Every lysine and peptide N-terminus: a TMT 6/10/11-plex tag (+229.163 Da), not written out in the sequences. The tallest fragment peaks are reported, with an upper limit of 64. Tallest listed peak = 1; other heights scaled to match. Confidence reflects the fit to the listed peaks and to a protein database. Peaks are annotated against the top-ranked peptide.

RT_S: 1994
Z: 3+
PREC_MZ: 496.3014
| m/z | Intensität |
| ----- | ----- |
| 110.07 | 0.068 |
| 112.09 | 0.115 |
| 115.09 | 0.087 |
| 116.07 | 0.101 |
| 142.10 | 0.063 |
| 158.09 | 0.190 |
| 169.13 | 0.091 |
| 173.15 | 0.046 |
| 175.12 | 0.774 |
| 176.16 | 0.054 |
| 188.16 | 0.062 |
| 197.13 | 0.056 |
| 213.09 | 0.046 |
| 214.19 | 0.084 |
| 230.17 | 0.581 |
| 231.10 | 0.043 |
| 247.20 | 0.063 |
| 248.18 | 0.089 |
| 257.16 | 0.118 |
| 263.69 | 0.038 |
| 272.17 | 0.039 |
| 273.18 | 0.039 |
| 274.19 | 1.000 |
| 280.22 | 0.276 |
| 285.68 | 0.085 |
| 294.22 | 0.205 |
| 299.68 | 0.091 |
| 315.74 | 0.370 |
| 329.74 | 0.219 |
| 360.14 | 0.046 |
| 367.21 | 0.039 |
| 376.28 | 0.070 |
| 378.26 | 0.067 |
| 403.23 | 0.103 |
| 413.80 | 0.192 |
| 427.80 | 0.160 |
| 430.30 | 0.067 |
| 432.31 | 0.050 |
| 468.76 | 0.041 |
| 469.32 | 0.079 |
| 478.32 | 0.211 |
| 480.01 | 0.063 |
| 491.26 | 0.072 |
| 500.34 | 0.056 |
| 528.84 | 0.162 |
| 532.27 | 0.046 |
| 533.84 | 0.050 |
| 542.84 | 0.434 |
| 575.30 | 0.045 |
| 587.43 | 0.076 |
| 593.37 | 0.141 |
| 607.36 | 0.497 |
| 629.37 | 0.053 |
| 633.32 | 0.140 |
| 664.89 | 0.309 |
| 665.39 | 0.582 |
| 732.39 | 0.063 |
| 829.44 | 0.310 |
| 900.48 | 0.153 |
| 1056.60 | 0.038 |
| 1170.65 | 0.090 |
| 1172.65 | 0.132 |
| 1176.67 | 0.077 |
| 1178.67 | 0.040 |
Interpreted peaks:
175.12,y(1) +R
274.19,y(2) +V
403.23,y(3) +E
532.27,y(4) +E
633.32,y(5) +T
732.39,y(6) +V
829.44,y(7) +P
900.48,y(8) +A
587.43,b(1) +K
294.22,b(1)^2
329.74,b(2)^2 +A
378.26,b(3)^2 +P
427.80,b(4)^2 +V
478.32,b(5)^2 +T
542.84,b(6)^2 +E
607.36,b(7)^2 +E
158.09,y(1)-17
257.16,y(2)-17
469.32,b(5)-18^2
533.84,b(6)-18^2
169.13,int PV-28
197.13,int PV
213.09,int TE-18
231.10,int TE
360.14,int TEE
112.09,Imm-R-17
230.17,tag ion
Sequence: KAPVTEEVR
Estimated probability: 99%
Modifications: only the fixed ones; Chemical formula: C60[13C]8H117N15[15N]2O19; Calculated monoisotopic mass: 1485.8921 Da; Error: -6.5 ppm; Protein: Cardiomyopathy-associated protein 5 (CMYA5, A0A3Q2HGQ7); Protein positions: 3564-3572; Protein's organism: Equus caballus; Order not fixed by the main ion series: none

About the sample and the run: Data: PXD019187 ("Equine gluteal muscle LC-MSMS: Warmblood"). The biological material was derived from Equus caballus. Conditions of this sample: strain: Warmblood; material: gluteus medius muscle; mixed groups: myofibrillar myopathy and control horses in one TMT10 set; extract: RIPA buffer protein extract, tryptic peptides. The peptides come from proteins digested with trypsin. Instrument used: Q Exactive HF.